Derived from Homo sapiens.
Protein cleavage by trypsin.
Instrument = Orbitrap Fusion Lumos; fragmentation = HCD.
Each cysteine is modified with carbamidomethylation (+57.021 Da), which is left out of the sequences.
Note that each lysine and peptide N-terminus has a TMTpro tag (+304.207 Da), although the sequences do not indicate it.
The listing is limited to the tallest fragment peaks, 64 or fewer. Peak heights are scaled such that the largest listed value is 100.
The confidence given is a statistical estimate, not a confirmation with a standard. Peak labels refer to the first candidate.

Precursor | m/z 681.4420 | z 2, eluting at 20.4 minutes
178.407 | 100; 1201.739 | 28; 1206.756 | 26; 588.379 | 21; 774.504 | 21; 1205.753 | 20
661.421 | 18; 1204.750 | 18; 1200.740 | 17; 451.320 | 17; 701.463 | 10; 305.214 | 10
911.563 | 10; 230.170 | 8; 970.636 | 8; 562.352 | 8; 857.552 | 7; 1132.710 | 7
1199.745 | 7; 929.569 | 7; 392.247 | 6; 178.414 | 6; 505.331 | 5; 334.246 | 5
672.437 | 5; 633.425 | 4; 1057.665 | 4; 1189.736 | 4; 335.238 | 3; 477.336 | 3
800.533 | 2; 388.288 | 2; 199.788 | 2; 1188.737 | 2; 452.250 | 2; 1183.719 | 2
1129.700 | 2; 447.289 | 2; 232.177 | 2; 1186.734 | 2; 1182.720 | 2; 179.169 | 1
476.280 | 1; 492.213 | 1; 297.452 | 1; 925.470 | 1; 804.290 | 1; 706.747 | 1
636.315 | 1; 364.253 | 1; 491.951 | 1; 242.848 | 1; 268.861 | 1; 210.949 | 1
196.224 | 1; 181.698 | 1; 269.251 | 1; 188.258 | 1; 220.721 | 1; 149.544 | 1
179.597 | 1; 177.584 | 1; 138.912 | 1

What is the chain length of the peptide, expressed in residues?
It contains 7 residues.

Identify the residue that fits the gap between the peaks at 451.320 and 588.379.
The two peaks differ by 137.059; this matches histidine (H), residue mass 137.059.

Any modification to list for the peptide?
No, none.

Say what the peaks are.
451.320	y_1+ +K
588.379	y_2+ +H
701.463	y_3+ +I
800.533	y_4+ +V
857.552	y_5+ +G
970.636	y_6+ +L
392.247	b_1+ +S
505.331	b_2+ +L
562.352	b_3+ +G
661.421	b_4+ +V
774.504	b_5+ +I
911.563	b_6+ +H
364.253	a_1+
477.336	a_2+
633.425	a_4+
672.437	precursor-H2O++
305.214	intact tag

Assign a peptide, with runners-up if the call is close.
#1 SLGVIHK: 99%